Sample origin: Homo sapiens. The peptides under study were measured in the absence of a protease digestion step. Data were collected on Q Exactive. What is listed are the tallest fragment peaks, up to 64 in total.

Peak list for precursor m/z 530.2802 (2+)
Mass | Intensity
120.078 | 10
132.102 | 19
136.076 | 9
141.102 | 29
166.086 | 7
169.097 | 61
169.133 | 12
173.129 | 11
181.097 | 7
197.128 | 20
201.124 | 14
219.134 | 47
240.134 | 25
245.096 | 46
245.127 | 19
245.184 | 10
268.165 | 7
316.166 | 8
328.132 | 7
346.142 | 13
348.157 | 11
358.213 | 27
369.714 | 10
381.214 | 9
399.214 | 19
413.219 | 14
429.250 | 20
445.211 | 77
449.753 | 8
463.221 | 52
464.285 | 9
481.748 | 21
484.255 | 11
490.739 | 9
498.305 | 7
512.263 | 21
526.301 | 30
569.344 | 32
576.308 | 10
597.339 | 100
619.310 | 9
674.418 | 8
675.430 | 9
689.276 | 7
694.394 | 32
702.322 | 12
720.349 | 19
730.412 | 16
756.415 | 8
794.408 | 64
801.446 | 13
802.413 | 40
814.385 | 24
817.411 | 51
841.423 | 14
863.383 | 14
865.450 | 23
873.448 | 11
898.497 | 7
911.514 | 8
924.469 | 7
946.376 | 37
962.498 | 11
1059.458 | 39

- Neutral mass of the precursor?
  The neutral mass is 1058.546 Da, from (m/z − 1.00728) × 2.

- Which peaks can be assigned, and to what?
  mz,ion
141.102,a_2
169.097,b_2
201.124,y_2-H2O
219.134,y_2
240.134,b_3
245.096,int. PM[Oxidation]
245.127,int. PF
316.166,int. APF
328.132,int. PM[Oxidation]T-H2O
346.142,int. PM[Oxidation]T
348.157,y_3-H2O
358.213,int. PFL
413.219,int. PAPF
429.250,int. APFL
445.211,y_4-H2O
463.221,y_4
484.255,b_5
526.301,int. PAPFL
569.344,a_6
576.308,y_5
597.339,b_6
694.394,b_7
802.413,y_7-H2O
841.423,b_8
873.448,y_8-H2O
924.469,b_9-H2O

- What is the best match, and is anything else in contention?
  APAPFLPM[Oxidation]TV
P(correct): 99%

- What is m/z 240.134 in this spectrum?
  Assignment for m/z 240.134: b_3, i.e. the first 3 residues (APA), charge 1+.